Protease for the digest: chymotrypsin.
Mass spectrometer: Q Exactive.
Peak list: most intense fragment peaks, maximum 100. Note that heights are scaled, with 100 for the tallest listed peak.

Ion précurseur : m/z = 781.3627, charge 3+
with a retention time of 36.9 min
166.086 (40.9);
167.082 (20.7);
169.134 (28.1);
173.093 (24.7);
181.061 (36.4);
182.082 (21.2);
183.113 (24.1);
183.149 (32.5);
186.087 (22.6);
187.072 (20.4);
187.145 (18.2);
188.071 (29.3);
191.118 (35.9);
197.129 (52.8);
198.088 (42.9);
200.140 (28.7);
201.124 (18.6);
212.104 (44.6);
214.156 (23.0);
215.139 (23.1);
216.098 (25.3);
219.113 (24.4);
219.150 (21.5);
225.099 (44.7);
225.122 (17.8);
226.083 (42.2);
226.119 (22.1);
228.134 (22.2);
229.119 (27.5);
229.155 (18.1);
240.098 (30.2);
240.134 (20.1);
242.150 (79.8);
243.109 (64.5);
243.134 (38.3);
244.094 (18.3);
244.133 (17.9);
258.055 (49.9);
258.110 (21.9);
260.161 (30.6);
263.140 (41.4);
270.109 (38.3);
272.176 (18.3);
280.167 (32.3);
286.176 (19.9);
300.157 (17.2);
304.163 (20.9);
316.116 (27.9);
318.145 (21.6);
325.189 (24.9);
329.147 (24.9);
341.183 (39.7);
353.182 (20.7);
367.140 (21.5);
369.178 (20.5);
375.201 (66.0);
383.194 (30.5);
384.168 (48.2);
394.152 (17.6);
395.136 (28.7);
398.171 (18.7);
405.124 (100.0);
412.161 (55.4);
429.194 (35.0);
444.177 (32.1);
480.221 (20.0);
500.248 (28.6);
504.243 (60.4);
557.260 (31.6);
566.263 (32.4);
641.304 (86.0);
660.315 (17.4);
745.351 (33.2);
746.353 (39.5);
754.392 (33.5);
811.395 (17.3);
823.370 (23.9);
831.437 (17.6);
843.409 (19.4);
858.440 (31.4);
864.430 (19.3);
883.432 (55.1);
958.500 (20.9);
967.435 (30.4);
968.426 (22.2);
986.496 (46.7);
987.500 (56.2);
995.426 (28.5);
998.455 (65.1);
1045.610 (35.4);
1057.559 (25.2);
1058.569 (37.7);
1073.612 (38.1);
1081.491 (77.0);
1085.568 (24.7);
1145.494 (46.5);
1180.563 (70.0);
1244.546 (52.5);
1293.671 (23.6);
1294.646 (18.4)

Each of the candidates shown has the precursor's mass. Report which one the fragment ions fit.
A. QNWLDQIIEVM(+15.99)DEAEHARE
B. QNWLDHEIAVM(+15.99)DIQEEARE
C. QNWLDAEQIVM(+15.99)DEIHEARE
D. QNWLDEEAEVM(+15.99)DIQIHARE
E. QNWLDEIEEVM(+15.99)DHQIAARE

QNWLDAEQIVM(+15.99)DEIHEARE, labeled C.

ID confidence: very strong
Peak labels:
225.099	b2-H2O
226.083	b2-NH3
243.109	b2
300.157	internal LDA
304.163	y2
316.116	internal DAE
329.147	internal AEQ
369.178	y6-NH3^2+
375.201	y3
412.161	b3-NH3
429.194	b3
444.177	internal DAEQ
504.243	y4
641.304	y5
754.392	y6
811.395	y14-CH4SO^2+
843.409	y14^2+
883.432	y7
967.435	b8-H2O
968.426	b8-NH3
998.455	y8
1081.491	b9-NH3
1145.494	y9
1180.563	b10-NH3
1244.546	y10